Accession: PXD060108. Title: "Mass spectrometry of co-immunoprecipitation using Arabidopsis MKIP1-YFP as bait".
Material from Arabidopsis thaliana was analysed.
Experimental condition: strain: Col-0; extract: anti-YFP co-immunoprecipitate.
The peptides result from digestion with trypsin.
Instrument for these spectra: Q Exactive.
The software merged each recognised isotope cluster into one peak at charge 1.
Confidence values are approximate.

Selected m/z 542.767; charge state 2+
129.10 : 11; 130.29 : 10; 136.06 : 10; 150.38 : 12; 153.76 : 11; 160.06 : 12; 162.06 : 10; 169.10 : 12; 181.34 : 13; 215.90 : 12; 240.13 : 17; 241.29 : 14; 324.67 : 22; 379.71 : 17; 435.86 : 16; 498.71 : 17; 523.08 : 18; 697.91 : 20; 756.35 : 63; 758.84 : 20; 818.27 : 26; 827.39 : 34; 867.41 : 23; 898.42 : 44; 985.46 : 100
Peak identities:
y7: 756.35
y8: 827.39
y9: 898.42
y10: 985.46
y1-H2O: 129.10
b2-H2O: 169.10
b3-H2O: 240.13
Matches:
- VSAASSSSNFK [90%]
Matched intensity: 50%; Backbone bonds with an ion: 4 of 10; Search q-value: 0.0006; Observed mass: 1083.519 Da; Residues whose order the peaks leave open: S5-K11